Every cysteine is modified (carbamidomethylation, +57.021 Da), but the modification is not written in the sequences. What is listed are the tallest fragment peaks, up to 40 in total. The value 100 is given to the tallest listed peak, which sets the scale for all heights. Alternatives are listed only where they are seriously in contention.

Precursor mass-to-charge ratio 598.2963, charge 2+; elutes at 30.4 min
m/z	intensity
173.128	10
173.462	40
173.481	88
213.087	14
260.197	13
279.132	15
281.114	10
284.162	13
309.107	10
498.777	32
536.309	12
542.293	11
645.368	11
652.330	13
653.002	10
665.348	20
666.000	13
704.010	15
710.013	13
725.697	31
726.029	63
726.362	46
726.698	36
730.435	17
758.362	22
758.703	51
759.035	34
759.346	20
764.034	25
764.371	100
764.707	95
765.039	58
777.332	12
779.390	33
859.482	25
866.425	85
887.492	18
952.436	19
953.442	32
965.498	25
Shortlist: {"ETVSNEEFLK": "99%"}
Share of listed intensity explained: 17%
Bond coverage: 6 of 9
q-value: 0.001
Species: Schizosaccharomyces japonicus
Precursor neutral mass: 1194.578 Da
Stretches of unproven order: E1-T2, E7-F8, L9-K10
Annotation: {"260.197": "y2+", "536.309": "y4+", "665.348": "y5+", "779.390": "y6+", "866.425": "y7+", "965.498": "y8+", "213.087": "b2-H2O+"}

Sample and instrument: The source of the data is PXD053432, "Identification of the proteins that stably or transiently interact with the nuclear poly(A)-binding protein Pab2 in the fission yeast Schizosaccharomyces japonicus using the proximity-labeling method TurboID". Taxonomy: Schizosaccharomyces japonicus. Cleavage enzyme: trypsin. Instrument: Orbitrap Fusion (fragmentation by HCD).